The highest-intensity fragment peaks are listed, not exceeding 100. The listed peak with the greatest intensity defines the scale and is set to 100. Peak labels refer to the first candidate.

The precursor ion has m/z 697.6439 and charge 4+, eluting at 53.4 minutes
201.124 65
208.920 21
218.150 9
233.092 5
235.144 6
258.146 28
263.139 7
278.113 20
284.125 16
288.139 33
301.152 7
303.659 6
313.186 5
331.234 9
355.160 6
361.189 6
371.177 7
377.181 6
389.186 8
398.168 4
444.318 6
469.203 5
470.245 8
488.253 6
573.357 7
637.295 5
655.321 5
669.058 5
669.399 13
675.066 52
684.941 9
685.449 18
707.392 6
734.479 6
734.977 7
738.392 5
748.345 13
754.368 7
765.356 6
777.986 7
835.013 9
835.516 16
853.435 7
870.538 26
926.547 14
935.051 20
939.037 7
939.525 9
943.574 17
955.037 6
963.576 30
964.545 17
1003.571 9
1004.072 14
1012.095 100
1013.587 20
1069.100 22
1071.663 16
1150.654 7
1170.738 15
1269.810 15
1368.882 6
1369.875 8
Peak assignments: y2+ +AK (218.150) | y3+ +L (331.234) | y4+ +L (444.318) | y5+ +E (573.357) | y8+ +ELK (943.574) | y9+ +K (1071.663) | y10+ +V (1170.738) | y11+ +V (1269.810) | y12+ +V (1368.882) | y12++ (684.941) | y13++ +V (734.479) | y14++ +S (777.986) | y15++ +N (835.013) | y16++ +A (870.538) | y17++ +E (935.051) | y18++ +G (963.576) | y19++ +P (1012.095) | y19+++ (675.066) | y20++ +N (1069.100) | y21++ +Y (1150.654) | b2+ +TV (201.124) | b3+ +G (258.146) | b4+ +M (389.186) | b5+ +V (488.253) | b7+ +YN (765.356) | y8-NH3+ (926.547) | y18-NH3++ (955.037) | y19-NH3++ (1003.571) | b4-H2O+ (371.177) | b5-H2O+ (470.245) | b7-NH3+ (748.345) | a4+ (361.189) | internal VY-CO (235.144) | internal VY (263.139) | internal YN (278.113) | internal PGE (284.125) | internal VGM (288.139) | internal NSV (301.152) | internal PGEA (355.160) | internal VYN (377.181) | internal NPGE (398.168) | internal PGEAN (469.203) | y13++ isotope (734.977) | y15++ isotope (835.516) | y19-NH3++ isotope (1004.072) | y12+ isotope (1369.875)
Rank 1: TVGMVYNPGEANSVVVVKELKELLAK - about even / TVGMVYNPGEANSVVVVKELKEILAK - about even
The I/L forms fit the peaks equally well.
Measured neutral mass: 2786.546 Da

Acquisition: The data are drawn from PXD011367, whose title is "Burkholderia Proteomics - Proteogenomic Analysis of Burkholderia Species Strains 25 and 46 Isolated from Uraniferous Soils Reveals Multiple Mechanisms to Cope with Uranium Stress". Biological source: Burkholderia sp. H5.7(2011). Recorded for this sample: strain: SRS-46; genome: SAMN08567954; material: cells; treatment: uranyl nitrate; dose: 1000 µM uranium; time: 1 day; medium: 4 M medium with 0.04% yeast extract. The protein sample was treated with trypsin for digestion. The instrument in this experiment was Q Exactive.